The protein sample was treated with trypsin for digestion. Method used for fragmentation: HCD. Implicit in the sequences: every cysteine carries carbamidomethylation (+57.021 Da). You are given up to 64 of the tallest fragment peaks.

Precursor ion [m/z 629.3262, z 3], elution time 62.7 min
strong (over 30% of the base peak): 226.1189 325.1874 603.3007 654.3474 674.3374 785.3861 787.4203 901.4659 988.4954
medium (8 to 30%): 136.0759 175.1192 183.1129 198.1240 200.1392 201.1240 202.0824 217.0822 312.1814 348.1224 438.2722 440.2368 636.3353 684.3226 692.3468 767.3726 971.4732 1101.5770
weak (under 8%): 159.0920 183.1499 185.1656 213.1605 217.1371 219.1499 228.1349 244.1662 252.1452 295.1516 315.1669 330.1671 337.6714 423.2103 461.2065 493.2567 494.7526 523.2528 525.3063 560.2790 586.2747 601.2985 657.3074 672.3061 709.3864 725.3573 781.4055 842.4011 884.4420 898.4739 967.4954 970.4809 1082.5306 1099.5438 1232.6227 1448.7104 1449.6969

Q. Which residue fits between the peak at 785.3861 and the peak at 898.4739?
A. The interval measures 113.0878 and matches leucine or isoleucine (L/I), residue mass 113.0841.

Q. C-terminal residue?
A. Arginine [R].

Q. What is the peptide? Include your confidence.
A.
- PQVLSEMISNLAYQHR (prob. 99%)

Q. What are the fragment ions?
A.
- y5, 674.3374
- y8, 988.4954
- b2, 226.1189
- y4, 603.3007
- b3, 325.1874
- b7, 785.3861
- y6, 787.4203
- y7, 901.4659
- b6, 654.3474
- y1, 175.1192
- b4, 438.2722
- imm(Y), 136.0759
- y3, 440.2368
- y8-NH3, 971.4732
- y2, 312.1814
- y9, 1101.5770
- a2, 198.1240
- b6-H2O, 636.3353
- int(SN), 202.0824
- int(LS-H2O), 183.1129
- int(QV-CO), 200.1392
- int(SE), 217.0822
- int(SEM), 348.1224
- int(LS), 201.1240
- b7-H2O, 767.3726
- y2-NH3, 295.1516
- int(ISN), 315.1669
- y5-NH3, 657.3074
- int(LSEM), 461.2065
- int(QV), 228.1349
- y5(2+), 337.6714
- int(LSE), 330.1671
- b5, 525.3063
- y10, 1232.6227
- y7-NH3, 884.4420
- b9-H2O, 967.4954
- y3-NH3, 423.2103
- y4-NH3, 586.2747
- b10, 1099.5438
- b8, 898.4739
- int(VL-CO), 185.1656
- y12, 1448.7104
- y8(2+), 494.7526
- int(VL), 213.1605
- y8-H2O, 970.4809

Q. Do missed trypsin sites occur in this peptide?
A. The peptide contains none.